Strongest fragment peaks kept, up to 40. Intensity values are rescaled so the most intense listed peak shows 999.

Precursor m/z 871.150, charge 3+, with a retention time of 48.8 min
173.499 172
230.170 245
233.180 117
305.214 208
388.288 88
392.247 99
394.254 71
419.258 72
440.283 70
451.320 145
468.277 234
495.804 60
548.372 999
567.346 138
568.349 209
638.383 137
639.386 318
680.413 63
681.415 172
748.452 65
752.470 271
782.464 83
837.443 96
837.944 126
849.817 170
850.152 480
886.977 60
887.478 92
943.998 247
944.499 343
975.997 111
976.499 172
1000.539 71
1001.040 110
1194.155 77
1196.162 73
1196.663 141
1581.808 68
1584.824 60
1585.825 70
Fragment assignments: y1+ = 451.320 | y2+ = 548.372 | b1+ = 392.247 | b5+ = 748.452 | b16++ = 975.997 | prec-CH4SO+++ = 849.817 | tag ion = 305.214 | prec-CH4SO+++ isotope = 850.152 | b16++ isotope = 976.499
ID: (+304.21)-SSVGINRPTM(+15.99)SASEVNIPK(+304.21) (confidence 90%)
Mods: a TMTpro tag on the N-terminus, oxidation on M10 and a TMTpro tag on K19; Formula: C99[13C]14H193N27[15N]4O36S; Calculated monoisotopic mass: 2610.4296 Da; Intensity explained: 37%; Cleavages seen: 5 of 18; Measured neutral mass: 2610.428 Da; Order taken from the database: S2-I5, N6-N16

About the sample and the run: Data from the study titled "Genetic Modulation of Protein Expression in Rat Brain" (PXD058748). This one is from Rattus norvegicus. Sample conditions: material: whole brain. Protease: trypsin. Instrument: Orbitrap Fusion; fragmentation: HCD.